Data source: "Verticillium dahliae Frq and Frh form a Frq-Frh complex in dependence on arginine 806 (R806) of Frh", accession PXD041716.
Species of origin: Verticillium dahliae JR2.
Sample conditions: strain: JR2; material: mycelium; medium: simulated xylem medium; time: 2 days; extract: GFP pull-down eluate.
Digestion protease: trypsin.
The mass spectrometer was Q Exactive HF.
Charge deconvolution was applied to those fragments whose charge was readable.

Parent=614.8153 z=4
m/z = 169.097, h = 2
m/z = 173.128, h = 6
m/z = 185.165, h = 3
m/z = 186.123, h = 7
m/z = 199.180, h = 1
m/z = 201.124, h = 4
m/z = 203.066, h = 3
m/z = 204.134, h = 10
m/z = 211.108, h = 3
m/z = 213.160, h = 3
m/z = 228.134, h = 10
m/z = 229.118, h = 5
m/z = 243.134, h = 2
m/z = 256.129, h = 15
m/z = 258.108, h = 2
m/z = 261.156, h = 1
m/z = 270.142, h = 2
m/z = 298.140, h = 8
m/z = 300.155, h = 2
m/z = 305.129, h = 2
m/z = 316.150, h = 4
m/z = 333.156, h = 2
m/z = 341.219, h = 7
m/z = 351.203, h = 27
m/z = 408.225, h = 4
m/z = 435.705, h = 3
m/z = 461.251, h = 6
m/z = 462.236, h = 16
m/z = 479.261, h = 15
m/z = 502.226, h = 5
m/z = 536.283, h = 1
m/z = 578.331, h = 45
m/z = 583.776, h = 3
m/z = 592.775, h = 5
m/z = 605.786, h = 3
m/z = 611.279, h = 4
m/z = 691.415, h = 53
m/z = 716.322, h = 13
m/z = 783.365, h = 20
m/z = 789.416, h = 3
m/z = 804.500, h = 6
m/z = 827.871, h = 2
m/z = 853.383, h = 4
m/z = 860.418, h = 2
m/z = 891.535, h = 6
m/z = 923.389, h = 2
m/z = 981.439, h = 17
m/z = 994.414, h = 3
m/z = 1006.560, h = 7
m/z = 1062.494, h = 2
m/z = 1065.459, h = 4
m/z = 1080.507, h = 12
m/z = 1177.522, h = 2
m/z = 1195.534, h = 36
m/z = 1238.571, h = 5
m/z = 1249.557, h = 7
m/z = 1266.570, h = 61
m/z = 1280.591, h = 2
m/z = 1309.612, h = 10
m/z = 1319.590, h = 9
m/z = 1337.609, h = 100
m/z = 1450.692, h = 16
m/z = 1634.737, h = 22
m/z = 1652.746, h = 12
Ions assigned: 1337.609: b13, 1266.570: b12, 691.415: y6, 578.331: y5, 1195.534: b11, 351.203: y3, 1634.737: b16-H2O, 783.365: b15++, 981.439: b9, 1450.692: b14, 462.236: y4-NH3, 479.261: y4, 256.129: b2-NH3, 716.322: b7, 1080.507: b10, 1652.746: b16, 1309.612: a13, 204.134: y2, 228.134: int QV, 1319.590: b13-H2O, 298.140: int LDS-H2O, 1006.560: y9, 341.219: int LVQ, 186.123: y2-H2O, 891.535: y8, 461.251: y4-H2O, 173.128: int SL-CO, 804.500: y7, 229.118: int LD, 1238.571: a12, 502.226: b5, 853.383: b8, 316.150: int LDS, 201.124: int SL, 213.160: int LV, 203.066: int DS, 185.165: int LV-CO, 1177.522: b11-H2O, 333.156: int QFG, 300.155: int ALD, 1062.494: b10-H2O, 258.108: int DAA
Peptide candidates:
* [+57.0215]-SKGGDVDHQVDAALDSLLVQFGK, 75%
Measured neutral mass: 2455.232 Da